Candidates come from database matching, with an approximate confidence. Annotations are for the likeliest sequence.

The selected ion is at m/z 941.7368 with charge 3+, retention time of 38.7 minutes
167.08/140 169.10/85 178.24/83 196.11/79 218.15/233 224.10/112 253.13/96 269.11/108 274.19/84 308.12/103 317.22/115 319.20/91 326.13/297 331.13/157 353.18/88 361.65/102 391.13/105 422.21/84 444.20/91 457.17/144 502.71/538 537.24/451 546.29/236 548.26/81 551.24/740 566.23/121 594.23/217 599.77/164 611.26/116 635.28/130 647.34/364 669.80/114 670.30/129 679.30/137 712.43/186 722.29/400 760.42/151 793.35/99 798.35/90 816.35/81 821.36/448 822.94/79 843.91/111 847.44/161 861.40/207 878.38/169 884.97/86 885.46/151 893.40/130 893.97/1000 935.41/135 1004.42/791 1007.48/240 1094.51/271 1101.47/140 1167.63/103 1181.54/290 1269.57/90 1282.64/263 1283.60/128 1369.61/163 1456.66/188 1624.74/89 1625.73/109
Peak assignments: 1004.42: b10-H3PO4; 551.24: b11-H3PO4^2+; 502.71: b10-H3PO4^2+; 821.36: b7; 722.29: b6; 647.34: y6; 326.13: b3; 1181.54: y11; 1094.51: y10; 1007.48: y9; 546.29: y5; 218.15: y2; 594.23: b5; 861.40: y17^2+; 1456.66: y14; 878.38: b8; 599.77: b12-H3PO4^2+; 1369.61: y13; 847.44: y8; 331.13: int. TND; 760.42: y7; 457.17: b4; 1101.47: b11-H3PO4; 935.41: b9; 635.28: b13-H3PO4^2+; 566.23: a5; 317.22: y3; 1625.73: y16 13C; 269.11: int. MH; 308.12: b3-H2O; 361.65: b6^2+; 1269.57: b13-H3PO4; 1624.74: y16; 353.18: int. PPAS; 169.10: int. PA; 816.35: b17-H3PO4^2+
ID: GMHMHQVGGS(ph)PPASSTSSC(cam)SLTNDVAK - 0.99
Backbone bonds with an ion: 20 of 26 | Order not fixed by the main ion series: G1-H3, P12-A13, S15-T16, N23-D24, A26-K27

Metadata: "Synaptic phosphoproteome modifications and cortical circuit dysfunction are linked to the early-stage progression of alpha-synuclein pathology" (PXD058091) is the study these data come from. This sample is of Mus musculus origin. Experimental condition: strain: C57; material: sensorimotor cortex homogenate; treatment: alpha-synuclein preformed fibrils; time: 3 months post-injection; extract: phosphopeptide enrichment (PolyMAC). The peptides result from digestion with trypsin. Instrument: Orbitrap Fusion Lumos, HCD.